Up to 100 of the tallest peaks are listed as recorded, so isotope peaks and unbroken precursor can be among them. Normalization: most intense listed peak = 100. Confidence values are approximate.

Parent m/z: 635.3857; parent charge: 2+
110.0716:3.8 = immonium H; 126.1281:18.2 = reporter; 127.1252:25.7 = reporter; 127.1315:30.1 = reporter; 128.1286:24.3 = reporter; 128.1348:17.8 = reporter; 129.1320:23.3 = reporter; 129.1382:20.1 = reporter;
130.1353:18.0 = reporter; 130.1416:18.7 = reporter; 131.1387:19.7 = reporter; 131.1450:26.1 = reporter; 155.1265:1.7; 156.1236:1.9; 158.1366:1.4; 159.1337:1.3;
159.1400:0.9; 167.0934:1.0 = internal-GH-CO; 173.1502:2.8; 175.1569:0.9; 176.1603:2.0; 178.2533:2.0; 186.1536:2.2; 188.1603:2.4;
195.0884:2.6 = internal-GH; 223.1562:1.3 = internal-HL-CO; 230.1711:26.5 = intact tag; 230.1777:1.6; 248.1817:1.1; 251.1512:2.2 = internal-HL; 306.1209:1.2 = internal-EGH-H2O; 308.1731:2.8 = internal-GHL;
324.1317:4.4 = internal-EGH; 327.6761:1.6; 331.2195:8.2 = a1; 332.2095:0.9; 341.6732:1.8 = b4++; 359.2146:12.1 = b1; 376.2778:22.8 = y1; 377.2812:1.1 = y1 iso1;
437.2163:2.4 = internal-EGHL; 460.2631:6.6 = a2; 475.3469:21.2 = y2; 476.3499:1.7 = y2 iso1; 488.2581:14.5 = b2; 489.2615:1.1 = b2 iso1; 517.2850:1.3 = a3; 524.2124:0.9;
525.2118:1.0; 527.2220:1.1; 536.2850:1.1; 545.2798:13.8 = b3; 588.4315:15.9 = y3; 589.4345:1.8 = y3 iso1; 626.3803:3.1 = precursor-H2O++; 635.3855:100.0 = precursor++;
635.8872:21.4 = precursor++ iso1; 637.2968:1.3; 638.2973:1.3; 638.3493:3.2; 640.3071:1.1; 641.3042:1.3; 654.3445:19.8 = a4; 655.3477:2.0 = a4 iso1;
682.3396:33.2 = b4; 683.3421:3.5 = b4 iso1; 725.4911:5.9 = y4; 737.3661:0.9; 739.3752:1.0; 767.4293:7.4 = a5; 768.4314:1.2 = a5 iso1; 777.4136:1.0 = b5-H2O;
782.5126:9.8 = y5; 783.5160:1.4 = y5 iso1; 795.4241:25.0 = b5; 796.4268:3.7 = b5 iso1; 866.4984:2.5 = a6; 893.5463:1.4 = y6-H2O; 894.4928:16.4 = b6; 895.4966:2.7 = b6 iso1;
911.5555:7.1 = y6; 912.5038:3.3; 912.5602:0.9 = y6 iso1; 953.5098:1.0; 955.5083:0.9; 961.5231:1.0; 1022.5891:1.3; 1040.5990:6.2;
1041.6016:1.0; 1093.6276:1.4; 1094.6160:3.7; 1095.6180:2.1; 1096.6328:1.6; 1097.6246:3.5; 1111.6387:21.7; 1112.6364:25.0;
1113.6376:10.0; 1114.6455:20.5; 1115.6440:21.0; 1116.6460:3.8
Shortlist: {"[TMT6plex]-EEGHLVK[TMT6plex]": "confident, 99%"}
Matched intensity: 80%
Cleavages seen: 6 of 6
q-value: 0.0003
Residues whose order the peaks leave open: none

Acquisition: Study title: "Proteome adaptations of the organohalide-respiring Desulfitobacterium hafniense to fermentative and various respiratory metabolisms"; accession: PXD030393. The sample was taken from Desulfitobacterium hafniense DCB-2. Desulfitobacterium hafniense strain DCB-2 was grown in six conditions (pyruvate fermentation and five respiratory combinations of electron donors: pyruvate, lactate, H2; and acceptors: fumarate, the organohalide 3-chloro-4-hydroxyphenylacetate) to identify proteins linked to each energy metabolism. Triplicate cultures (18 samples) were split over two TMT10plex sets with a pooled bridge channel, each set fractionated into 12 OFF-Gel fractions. Conditions of this sample: strain: DCB-2; material: cells; extract: OFF-Gel peptide fraction; fraction: 05. Digested with trypsin. Fragment spectra were generated by HCD and measured on Orbitrap Fusion Lumos.